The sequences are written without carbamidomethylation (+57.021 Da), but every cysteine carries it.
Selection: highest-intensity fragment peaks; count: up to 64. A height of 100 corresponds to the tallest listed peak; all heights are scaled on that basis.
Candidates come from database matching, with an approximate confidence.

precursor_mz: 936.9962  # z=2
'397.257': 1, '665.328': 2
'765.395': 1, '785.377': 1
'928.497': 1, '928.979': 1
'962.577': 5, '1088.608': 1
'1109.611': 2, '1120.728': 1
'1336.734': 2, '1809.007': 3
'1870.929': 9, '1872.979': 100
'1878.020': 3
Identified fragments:
397.257,y3
962.577,y8
1109.611,y9
1336.734,y11
665.328,b5
928.497,parent-NH3^2
Best candidate: IFEFQVM(+15.99)PQLLNHLK
Estimated probability: 90%
Chemical formula: C88H137N21O22S | Theoretical neutral mass: 1871.9968 Da | Observed mass: 1871.978 Da | Stretches of unproven order: I1-F4, P8-N12, H13-K15

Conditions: The biological material was derived from Mus musculus. Conditions of this sample: treatment: proximity-dependent biotinylation of Lima1 interactors; extract: anti-biotin antibody enrichment of biotinylated peptides. The proteins were cleaved with trypsin. MS instrument: timsTOF Pro. Peaks come from MaxQuant's processed lists, in which most multiply charged fragments are given as 1+.